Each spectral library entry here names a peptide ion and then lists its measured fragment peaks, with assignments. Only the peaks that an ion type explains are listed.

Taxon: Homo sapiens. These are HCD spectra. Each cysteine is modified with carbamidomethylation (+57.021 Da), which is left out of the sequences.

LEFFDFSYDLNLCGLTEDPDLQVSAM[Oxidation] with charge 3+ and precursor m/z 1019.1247
102.055 3 imm E
120.080 20 imm F
133.043 5 imm C(cam)
136.075 5 imm Y
166.052 100 y1
169.096 4 int. VS-H2O
171.112 4 int. GL
173.091 11 y2-CH4SO
187.107 5 int. VS
213.086 14 int. DP
215.138 16 a2
228.134 4 int. LN
231.097 4 int. TE
237.089 35 y2
243.133 30 b2
324.121 50 y3
326.170 5 int. PDL
331.142 6 int. LCG
346.122 5 int. TED
390.200 20 b3
410.169 8 int. FFD
423.189 28 y4
454.229 24 int. PDLQ
551.247 15 y5
553.295 13 int. PDLQV
652.293 12 b5
799.362 26 b6
876.407 53 y8
886.397 5 b7
991.438 33 y9
1049.455 7 b8
1120.472 14 y10
1164.480 14 b9
1221.523 20 y11
1277.559 7 b10
1391.620 8 b11
1392.618 8 b11 13C
1504.688 17 b12
Certainty: 99%

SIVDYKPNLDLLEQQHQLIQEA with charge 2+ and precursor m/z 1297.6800
110.072 10 imm H
136.076 23 imm Y
173.129 49 a2
201.124 88 b2
215.103 8 int. VD
242.150 14 int. QL
266.125 9 int. QH
292.166 57 int. YK
300.192 23 b3
325.187 5 int. PNL
329.146 15 y3-H2O
347.156 16 y3
355.234 8 int. QLI
378.166 16 int. VDY
397.208 15 b4-H2O
407.193 16 int. DYK
415.219 100 b4
440.214 8 int. PNLD
460.241 6 y4
492.293 6 int. HQLI
506.261 10 int. VDYK
550.288 39 a5
560.272 25 b5-H2O
578.283 51 b5
701.384 9 y6
706.378 14 b6
803.432 7 b7
838.443 32 y7
944.993 9 y16^2
947.491 10 b16^2
949.480 6 y8-NH3
966.501 8 y8
1003.011 5 b17-NH3^2
1009.041 12 y17^2
1011.519 42 b17^2
1030.560 9 b9
1059.554 7 b18-NH3^2
1068.062 48 b18^2
1077.538 5 y9-NH3
1082.065 5 y18-NH3^2
1090.572 27 y18^2
1094.562 10 y9
1116.095 8 b19-NH3^2
1124.604 37 b19^2
1145.586 18 b10
1148.087 7 y19^2
1188.624 24 b20^2
1197.622 8 y20^2
1223.605 15 y10
1253.155 20 b21^2
1258.671 7 b11
1288.680 9 precursor-H2O^2
1289.170 25 precursor-NH3^2
1336.686 11 y11
1371.754 7 b12
1449.772 15 y12
1500.798 9 b13
1564.797 10 y13
1756.919 7 b15
1871.960 13 y16-NH3
1888.980 72 y16
1893.975 8 b16
Certainty: 99%

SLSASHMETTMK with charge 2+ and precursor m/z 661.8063
102.055 2 imm E
104.053 8 imm M
110.071 14 imm H
129.102 27 y1-H2O
130.086 19 y1-NH3
131.081 2 int. SA-CO
147.113 38 y1
159.077 8 int. SA
173.128 100 a2
197.103 2 int. SH-CO
201.123 35 b2
225.098 5 int. SH
260.144 3 y2-H2O
269.106 2 int. HM
270.145 14 b3-H2O
278.153 24 y2
288.155 11 b3
341.182 8 b4-H2O
359.194 2 b4
379.201 6 y3
383.166 2 int. SASH
427.174 2 int. ASHM
439.198 13 y7^2
463.187 2 int. METT
480.248 12 y4
482.716 9 y8^2
509.228 2 y9-H2O^2
518.234 11 y9^2
552.744 7 y10-H2O^2
555.285 2 a6
561.749 30 y10^2
565.272 3 b6-H2O
583.280 2 b6
609.289 15 y5
618.291 5 y11^2
652.803 7 precursor-H2O^2
740.333 24 y6
843.360 7 b8
877.381 20 y7
926.399 2 b9-H2O
964.420 23 y8
1027.443 8 b10-H2O
1035.456 12 y9
1045.451 7 b10
1122.488 37 y10
Certainty: 99%

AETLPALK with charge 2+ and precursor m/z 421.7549
129.103 14 y1-H2O
130.087 5 y1-NH3
141.103 2 int. PA-CO
147.113 11 y1
169.098 11 int. PA
173.093 60 a2
187.144 7 int. TL-CO
197.129 2 int. TL-H2O
201.088 38 b2
211.144 1 int. LP
215.140 2 int. TL
242.187 2 y2-H2O
260.198 15 y2
282.182 15 int. LPA
284.125 5 b3-H2O
302.135 7 b3
331.235 5 y3
383.230 5 int. TLPA
397.208 2 b4-H2O
410.277 4 y4-H2O
412.749 3 precursor-H2O^2
428.288 100 y4
494.264 1 b5-H2O
541.372 11 y5
624.413 1 y6-H2O
642.421 60 y6
753.448 7 y7-H2O
Certainty: 99%